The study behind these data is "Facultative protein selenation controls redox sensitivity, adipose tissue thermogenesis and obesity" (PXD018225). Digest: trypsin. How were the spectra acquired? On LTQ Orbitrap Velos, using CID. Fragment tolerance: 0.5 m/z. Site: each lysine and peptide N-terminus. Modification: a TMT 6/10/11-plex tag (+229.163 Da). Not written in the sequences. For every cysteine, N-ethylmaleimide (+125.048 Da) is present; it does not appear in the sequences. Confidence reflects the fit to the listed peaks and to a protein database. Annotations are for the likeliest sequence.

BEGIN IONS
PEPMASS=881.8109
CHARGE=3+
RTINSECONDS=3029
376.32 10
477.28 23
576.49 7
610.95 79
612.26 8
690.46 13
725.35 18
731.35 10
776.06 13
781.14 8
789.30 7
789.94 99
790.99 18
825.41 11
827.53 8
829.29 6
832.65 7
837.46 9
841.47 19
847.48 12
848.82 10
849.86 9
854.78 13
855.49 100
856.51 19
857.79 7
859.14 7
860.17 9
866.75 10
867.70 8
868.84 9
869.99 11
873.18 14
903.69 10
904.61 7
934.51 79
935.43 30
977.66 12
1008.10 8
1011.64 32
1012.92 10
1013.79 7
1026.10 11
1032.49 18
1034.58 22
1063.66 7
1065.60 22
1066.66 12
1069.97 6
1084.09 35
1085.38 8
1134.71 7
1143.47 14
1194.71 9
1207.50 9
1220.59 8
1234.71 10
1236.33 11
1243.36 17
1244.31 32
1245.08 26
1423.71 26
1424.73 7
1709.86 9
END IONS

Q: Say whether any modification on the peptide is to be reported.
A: No, none.

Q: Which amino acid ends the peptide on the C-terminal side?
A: K (lysine).

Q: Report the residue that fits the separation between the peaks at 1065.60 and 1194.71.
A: The gap is 129.11, which matches glutamate (E), residue mass 129.04.

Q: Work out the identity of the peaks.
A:
376.32	y1
477.28	y2
576.49	y3
610.95	b6++
690.46	y4
725.35	b8++
789.94	b9++
825.41	y12-H2O++
837.46	y5
855.49	b10++
934.51	y6
935.43	y6 isotope
977.66	b12++
1012.92	y13++
1034.58	b13++
1065.60	y7
1066.66	y7 isotope
1069.97	y14++
1084.09	b14++
1143.47	y15++
1194.71	y8
1220.59	b6
1423.71	y10
1424.73	y10 isotope
1709.86	b10

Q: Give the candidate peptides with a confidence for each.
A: QFNKEDTQEMPFNVTK (prob. 0.99)